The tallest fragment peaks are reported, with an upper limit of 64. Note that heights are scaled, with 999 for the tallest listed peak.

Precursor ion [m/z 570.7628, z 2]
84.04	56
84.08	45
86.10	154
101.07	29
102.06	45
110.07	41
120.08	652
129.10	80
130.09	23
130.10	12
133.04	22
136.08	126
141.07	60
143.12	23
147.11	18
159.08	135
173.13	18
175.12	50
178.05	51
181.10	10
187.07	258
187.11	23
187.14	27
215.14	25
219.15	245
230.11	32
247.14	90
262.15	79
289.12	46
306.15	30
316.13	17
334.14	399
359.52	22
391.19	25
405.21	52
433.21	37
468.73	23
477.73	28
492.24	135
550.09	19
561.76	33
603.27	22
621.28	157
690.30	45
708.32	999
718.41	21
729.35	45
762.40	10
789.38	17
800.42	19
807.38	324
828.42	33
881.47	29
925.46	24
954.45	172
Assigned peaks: 175.12: y1+ +R; 262.15: y2+ +S; 391.19: y3+ +E; 492.24: y4+ +T; 621.28: y5+ +E; 708.32: y6+ +S; 807.38: y7+ +V; 954.45: y8+ +F; 477.73: y8++; 187.07: b2+ +GE; 334.14: b3+ +F; 433.21: b4+ +V; 603.27: y5-H2O+; 690.30: y6-H2O+; 789.38: y7-H2O+; 468.73: y8-H2O++; 316.13: b3-H2O+; 159.08: a2+; 306.15: a3+; 405.21: a4+; 561.76: precursor-H2O++; 187.11: internal-VS; 219.15: internal-FV-CO; 247.14: internal-FV; 84.04: imm E-H2O; 102.06: imm E; 120.08: imm F
Putative peptide: GEFVSETESR
Match confidence: 0.99
Modified residues: none
Molecular formula: C47H73N13O20
Mass error: +1.4 ppm
Explained intensity: 80%
Cleavages seen: 8 of 9
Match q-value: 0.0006
Protein match: Fibrinogen alpha chain (FGA, P02671)
Organism: Homo sapiens
Observed mass: 1139.511 Da
Termini: one end was not made by the enzyme
Residues whose order the peaks leave open: G1-E2

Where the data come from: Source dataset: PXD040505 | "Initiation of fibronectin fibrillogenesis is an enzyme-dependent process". This sample is of Homo sapiens origin. The proteins underwent trypsin digestion. The fragmentation method was HCD.